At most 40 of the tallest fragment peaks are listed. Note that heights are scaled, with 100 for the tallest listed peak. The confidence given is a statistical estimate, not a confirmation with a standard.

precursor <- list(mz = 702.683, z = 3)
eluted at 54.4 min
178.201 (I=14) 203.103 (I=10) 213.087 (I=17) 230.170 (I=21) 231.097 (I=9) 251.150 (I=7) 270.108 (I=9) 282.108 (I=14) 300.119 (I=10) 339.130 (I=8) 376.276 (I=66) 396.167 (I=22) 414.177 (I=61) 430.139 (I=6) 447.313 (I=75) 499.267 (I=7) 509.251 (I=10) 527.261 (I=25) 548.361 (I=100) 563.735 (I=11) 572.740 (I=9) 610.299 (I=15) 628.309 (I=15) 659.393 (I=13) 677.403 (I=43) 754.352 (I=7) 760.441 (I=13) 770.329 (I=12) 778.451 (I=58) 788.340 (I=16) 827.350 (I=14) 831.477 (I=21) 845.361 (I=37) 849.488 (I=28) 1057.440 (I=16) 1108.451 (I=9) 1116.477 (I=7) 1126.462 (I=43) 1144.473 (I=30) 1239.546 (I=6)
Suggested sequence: EFHITC[+57.0215]GPDSLATETAK[+229.1629], 99%
Modifications: carbamidomethylation on C6 and a TMT 6/10/11-plex tag on K17
Chemical formula: C88[13C]4H145N22[15N]O31S
Calculated mass: 2105.0302 Da
Share of listed intensity explained: 96%
Marked peaks: 376.276 y1, 447.313 y2, 548.361 y3, 677.403 y4, 778.451 y5, 849.488 y6, 414.177 b3, 527.261 b4, 628.309 b5, 788.340 b6, 845.361 b7, 1057.440 b9, 1144.473 b10, 572.740 b10++, 659.393 y4-H2O, 760.441 y5-H2O, 831.477 y6-H2O, 396.167 b3-H2O, 509.251 b4-H2O, 610.299 b5-H2O, 770.329 b6-H2O, 827.350 b7-H2O, 1126.462 b10-H2O, 563.735 b10-H2O++, 1239.546 b11-H2O, 499.267 a4, 1116.477 a10, 203.103 TE-CO internal, 213.087 PD internal, 231.097 TE internal, 251.150 HI internal, 270.108 GPD internal, 282.108 PDS-H2O internal, 300.119 PDS internal, 430.139 C[+57.0215]GPD internal, 230.170 cleaved tag

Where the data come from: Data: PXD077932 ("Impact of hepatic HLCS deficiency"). This sample is of Mus musculus origin. Sample conditions: run type: fraction series; material: liver; genotype: Hlcs floxed; time: 24 h fasted; tmt mix: eGFP-injected control and iCre-injected Hlcs liver knockout; fraction: 22. Proteolytic enzyme: trypsin. How were the spectra acquired? On Orbitrap Fusion Lumos, using HCD.